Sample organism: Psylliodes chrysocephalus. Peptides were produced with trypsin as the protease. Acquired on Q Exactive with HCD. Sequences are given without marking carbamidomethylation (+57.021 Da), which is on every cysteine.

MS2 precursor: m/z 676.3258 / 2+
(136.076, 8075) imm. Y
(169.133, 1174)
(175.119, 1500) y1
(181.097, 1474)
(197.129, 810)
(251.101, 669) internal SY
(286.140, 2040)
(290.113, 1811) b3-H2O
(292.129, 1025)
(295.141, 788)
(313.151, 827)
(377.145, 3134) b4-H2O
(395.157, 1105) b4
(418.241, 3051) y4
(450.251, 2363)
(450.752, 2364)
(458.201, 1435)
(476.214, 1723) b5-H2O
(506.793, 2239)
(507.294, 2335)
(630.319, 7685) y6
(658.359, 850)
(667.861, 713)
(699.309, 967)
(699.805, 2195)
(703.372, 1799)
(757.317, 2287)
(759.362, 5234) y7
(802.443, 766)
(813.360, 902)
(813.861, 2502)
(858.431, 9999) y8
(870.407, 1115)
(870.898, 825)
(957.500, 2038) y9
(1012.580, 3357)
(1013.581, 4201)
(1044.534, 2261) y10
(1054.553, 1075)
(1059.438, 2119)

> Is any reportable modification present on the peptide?
No reportable modification.

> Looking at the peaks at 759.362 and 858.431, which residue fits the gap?
Observed 99.069, residue mass 99.068, matched to valine (V).

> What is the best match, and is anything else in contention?
GSYSVVEPDGSVR (99%)

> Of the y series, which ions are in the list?
y1, y4, y6, y7, y8, y9 and y10.

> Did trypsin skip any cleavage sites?
None.

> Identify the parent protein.
Uncharacterized protein (PSYICH_LOCUS6125, A0A9P0GCN1), residues 98 to 110.